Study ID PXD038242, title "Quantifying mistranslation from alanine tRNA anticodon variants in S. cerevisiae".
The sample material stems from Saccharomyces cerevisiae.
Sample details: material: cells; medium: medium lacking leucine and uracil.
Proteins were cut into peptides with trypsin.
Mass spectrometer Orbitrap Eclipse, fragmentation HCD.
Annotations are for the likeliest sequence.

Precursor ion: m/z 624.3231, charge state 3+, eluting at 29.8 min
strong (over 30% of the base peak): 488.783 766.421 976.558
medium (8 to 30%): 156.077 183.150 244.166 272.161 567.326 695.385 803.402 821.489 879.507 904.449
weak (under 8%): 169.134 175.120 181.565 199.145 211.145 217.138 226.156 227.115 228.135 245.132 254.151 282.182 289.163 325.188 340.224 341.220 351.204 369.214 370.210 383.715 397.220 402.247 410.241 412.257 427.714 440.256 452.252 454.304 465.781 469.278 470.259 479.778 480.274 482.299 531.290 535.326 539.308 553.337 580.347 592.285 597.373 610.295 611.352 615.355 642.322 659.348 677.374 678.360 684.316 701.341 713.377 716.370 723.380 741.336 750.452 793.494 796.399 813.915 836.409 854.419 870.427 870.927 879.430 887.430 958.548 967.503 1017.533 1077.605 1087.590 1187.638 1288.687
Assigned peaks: 175.120 = y1; 289.163 = y2; 402.247 = y3; 531.290 = y4; 659.348 = y5; 716.370 = y6; 803.402 = y7; 904.449 = y8; 1017.533 = y9; 1187.638 = y10; 1288.687 = y11; 713.377 = y12 2+; 813.915 = y14 2+; 879.430 = y15 2+; 245.132 = b2; 684.316 = b6; 854.419 = b7; 427.714 = b7 2+; 967.503 = b8; 642.322 = y5-NH3; 887.430 = y8-NH3; 870.427 = y15-H2O 2+; 870.927 = y15-NH3 2+; 836.409 = b7-H2O; 217.138 = a2
Likeliest peptide: LMSNHTK[+42.0106]ITSGQELNR
How sure: confident
Precursor mass error: +5.8 ppm; Share of listed intensity explained: 16%; Backbone bonds with an ion: 14 of 15; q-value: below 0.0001; Protein: Mitochondrial GTP/GDP carrier protein 1 (GGC1, P38988); Organism: Saccharomyces cerevisiae; Order not fixed by the main ion series: S3-N4